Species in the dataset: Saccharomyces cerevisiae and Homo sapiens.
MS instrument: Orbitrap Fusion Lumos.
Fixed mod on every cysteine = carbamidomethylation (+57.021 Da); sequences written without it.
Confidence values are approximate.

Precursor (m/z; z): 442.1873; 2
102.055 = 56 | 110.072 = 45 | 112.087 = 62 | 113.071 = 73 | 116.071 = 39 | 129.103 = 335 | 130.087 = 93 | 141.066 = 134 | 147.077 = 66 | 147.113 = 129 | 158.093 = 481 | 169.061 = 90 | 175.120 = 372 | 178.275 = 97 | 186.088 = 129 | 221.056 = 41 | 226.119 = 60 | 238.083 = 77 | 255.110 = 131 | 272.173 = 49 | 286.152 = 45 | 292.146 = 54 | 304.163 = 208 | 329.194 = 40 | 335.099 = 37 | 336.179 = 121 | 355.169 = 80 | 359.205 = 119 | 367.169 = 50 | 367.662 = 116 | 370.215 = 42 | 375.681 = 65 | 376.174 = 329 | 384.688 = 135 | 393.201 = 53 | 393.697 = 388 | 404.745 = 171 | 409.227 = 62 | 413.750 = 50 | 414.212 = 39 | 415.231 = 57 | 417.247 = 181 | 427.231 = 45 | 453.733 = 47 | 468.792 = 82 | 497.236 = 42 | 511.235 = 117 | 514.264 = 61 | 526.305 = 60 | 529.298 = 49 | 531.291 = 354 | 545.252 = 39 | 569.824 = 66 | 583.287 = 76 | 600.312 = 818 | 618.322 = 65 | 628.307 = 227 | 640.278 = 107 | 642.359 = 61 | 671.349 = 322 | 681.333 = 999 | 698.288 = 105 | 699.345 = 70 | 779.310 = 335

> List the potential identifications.
NAS(+79.97)NLER
Confidence: confident, 99%

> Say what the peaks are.
ion	m/z
E immonium	102.055
R-NH3 immonium	112.087
a2	158.093
b2-NH3	169.061
y1	175.120
b2	186.088
b3-H3PO4	255.110
y2-H2O	286.152
y2	304.163
y6-H3PO4++	336.179
parent-H3PO4++	393.201
y3	417.247
y4-NH3	514.264
y4	531.291
y5-H3PO4	600.312
y6-H3PO4	671.349
y5	698.288

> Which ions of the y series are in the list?
y1, y2, y3, y4 and y5.

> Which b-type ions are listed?
b2.

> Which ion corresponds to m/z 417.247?
Ion: y3. m/z: 417.247. Corresponds to the last 3 residues (LER), charge 1+.